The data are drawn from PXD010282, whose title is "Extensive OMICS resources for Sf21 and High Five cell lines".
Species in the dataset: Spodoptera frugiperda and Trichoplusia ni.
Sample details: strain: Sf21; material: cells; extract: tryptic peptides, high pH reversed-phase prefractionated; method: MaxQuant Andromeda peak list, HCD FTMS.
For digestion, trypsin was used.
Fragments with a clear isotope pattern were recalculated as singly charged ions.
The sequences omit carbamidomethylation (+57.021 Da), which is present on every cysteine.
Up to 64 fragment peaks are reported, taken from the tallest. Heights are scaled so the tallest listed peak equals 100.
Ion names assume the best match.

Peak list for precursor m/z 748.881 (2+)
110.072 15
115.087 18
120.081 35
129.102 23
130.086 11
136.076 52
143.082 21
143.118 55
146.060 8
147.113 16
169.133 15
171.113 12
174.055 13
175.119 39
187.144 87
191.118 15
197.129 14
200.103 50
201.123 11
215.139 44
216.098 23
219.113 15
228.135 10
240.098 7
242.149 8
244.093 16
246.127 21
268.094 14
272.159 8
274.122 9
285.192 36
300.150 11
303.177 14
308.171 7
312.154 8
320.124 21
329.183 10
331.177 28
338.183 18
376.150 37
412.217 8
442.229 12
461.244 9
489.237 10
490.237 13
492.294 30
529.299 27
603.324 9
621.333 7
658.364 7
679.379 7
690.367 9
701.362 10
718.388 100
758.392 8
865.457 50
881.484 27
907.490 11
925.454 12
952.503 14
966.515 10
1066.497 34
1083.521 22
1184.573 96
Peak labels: 175.12 y1 +R, 492.29 y4 +GFI, 621.33 y5 +E, 718.39 y6 +P, 865.46 y7 +F, 1083.52 y8 +W(+31.99), 1184.57 y9 +T, 143.08 b2 +AA, 200.10 b3 +G, 603.32 y5-H2O, 701.36 y6-NH3, 1066.50 y8-NH3, 115.09 a2, 242.15 internal-AGI, 272.16 internal-GIT, 120.08 imm(F)
Candidates, best first:
#1 AAGITW(+31.99)FPEGFIR (0.90)
PTMs: dioxidation on W6; Calculated monoisotopic mass: 1495.7460 Da; Residues the ladder does not order: G10-I12